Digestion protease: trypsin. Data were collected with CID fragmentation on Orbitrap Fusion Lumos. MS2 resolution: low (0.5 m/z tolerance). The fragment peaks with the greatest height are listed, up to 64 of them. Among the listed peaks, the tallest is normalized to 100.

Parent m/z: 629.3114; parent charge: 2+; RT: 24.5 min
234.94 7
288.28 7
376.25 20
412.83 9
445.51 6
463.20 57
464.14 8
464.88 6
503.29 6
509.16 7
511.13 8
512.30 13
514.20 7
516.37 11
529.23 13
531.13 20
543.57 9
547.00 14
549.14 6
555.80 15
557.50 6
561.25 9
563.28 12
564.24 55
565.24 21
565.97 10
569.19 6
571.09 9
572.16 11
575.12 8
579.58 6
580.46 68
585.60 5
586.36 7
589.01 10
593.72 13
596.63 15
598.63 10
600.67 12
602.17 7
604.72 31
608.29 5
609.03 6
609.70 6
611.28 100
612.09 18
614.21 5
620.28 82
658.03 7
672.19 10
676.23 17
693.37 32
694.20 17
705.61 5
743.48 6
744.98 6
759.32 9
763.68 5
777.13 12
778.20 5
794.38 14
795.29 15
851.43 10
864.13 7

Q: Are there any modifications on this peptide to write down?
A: Modified: yes (a TMT 6/10/11-plex tag on K10).

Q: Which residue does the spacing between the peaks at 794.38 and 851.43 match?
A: For a gap of 57.05, the match is glycine (G), with residue mass 57.02.

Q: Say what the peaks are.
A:
| m/z | ion |
|---|---|
| 376.25 | y1 +K[+229.1629] |
| 463.20 | y2 +S |
| 564.24 | y3 +T |
| 693.37 | y4 +E |
| 794.38 | y5 +T |
| 851.43 | y6 +G |
| 512.30 | y8++ +DG |
| 555.80 | y9++ +S |
| 234.94 | b2 +FS |
| 464.14 | b5 +DGG |
| 795.29 | b8 +TET |
| 676.23 | b7-H2O |
| 620.28 | prec-H2O++ |

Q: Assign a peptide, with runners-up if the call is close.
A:
* FSDGGTETSK[+229.1629], probability 0.99